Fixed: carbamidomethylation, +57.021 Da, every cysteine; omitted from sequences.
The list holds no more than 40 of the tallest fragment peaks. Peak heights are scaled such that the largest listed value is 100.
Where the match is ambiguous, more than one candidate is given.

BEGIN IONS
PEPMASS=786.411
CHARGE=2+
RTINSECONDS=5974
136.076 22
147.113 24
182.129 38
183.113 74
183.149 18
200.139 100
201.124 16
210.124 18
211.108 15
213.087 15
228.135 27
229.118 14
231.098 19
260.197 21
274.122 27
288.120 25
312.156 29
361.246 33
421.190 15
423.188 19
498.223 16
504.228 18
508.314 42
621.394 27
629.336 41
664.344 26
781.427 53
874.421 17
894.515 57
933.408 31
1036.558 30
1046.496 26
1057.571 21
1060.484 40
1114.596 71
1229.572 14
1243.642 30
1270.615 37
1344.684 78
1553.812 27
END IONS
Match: QVTEGYLCLFTLK - 99%
Mods: only the fixed ones; Molecular formula: C72H114N16O21S; Monoisotopic mass: 1570.8065 Da; Bonds covered: 11 of 12; Observed mass: 1570.807 Da
Fragment annotation: 136.076 is Y immonium, 147.113 is y(1), 183.113 is int(VT-18), 200.139 is a(2), 201.124 is int(VT), 210.124 is b(2)-18, 211.108 is b(2)-17, 213.087 is int(TE-18), 228.135 is b(2), 231.098 is int(TE), 260.197 is y(2), 274.122 is int(LC), 288.120 is int(TEG), 312.156 is b(3)-17, 361.246 is y(3), 421.190 is int(CLF), 498.223 is b(5)-17, 508.314 is y(4), 621.394 is y(5), 781.427 is y(6), 894.515 is y(7), 933.408 is b(8)-18, 1046.496 is b(9)-18, 1057.571 is y(8), 1114.596 is y(9), 1243.642 is y(10), 1344.684 is y(11)

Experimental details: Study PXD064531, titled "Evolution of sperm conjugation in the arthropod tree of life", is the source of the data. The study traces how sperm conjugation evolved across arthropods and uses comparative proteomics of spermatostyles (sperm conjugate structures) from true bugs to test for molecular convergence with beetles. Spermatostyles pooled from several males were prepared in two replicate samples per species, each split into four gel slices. The sample: organism: Cuerna striata; material: spermatostyles (pooled from several males); extract: SDS-PAGE gel slice, in-gel tryptic digest; fraction: gel slice 3. The proteins underwent trypsin digestion. What were the spectra measured on? Orbitrap Fusion Lumos.